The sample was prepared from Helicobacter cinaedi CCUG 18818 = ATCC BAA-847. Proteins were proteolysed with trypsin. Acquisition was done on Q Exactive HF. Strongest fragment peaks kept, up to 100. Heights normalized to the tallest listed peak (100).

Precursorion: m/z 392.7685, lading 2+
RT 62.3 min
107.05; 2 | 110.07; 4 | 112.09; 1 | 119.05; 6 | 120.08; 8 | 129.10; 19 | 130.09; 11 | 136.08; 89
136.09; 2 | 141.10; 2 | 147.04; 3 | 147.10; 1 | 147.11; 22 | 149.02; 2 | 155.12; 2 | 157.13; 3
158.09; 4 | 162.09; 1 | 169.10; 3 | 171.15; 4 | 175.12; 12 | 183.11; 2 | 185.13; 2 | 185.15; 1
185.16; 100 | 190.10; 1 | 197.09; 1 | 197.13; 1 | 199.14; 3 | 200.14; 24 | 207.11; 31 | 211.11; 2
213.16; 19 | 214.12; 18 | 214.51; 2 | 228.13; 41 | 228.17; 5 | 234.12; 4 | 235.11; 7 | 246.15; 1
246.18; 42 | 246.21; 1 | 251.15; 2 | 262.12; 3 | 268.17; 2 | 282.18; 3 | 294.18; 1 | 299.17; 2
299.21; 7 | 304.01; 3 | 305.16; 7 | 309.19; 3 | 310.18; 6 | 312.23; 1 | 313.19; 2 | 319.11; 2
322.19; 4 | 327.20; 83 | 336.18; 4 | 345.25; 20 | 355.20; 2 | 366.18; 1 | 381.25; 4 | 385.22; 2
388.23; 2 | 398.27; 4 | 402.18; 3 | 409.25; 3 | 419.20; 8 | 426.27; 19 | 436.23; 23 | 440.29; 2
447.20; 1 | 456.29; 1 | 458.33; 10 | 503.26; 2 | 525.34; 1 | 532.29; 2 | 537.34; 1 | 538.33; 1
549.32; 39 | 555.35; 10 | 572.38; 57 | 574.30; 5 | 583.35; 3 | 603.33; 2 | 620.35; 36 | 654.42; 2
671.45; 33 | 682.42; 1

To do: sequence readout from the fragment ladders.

In neutral form, the 2+ precursor at m/z 392.7685 has a mass of 783.522 Da.

y ladder from the C-terminus, baseline water + proton = 19.018:
y1 147.11: +128.09 = K
y2 246.18: +99.07 = V
y3 345.25: +99.07 = V
y4 458.33: +113.08 = L/I
y5 572.38: +114.05 = N
y6 671.45: +99.07 = V
Between the last y ion and the whole peptide (MH+): 113.08 = L/I

The b ladder begins at 1.007 (a proton) and is read from the N-terminus:
b2 213.16: +212.15 = tentatively L/I + V, order unknown
b3 327.20: +114.04 = N
b4 440.29: +113.09 = L/I
Gap from the last b ion to MH+ - H2O: 326.23 = residues not identified by this step

Matched peptide: LVNLVVK. Calculated mass: 783.522 Da. The mass differences alone cannot distinguish L from I.

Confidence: near certain, 99%
Assignments: 129.10 [y1-H2O]; 130.09 [y1-NH3]; 147.11 [y1]; 171.15 [int. VV-CO]; 185.16 [a2]; 199.14 [int. VV]; 200.14 [int. NL-CO]; 213.16 [b2]; 214.12 [int. VN]; 228.13 [int. NL]; 228.17 [y2-H2O]; 246.18 [y2]; 299.21 [a3]; 309.19 [b3-H2O]; 310.18 [b3-NH3]; 312.23 [int. LVV]; 327.20 [b3]; 345.25 [y3]; 426.27 [int. VNLV]; 440.29 [b4]; 458.33 [y4]; 555.35 [y5-NH3]; 572.38 [y5]; 654.42 [y6-NH3]; 671.45 [y6]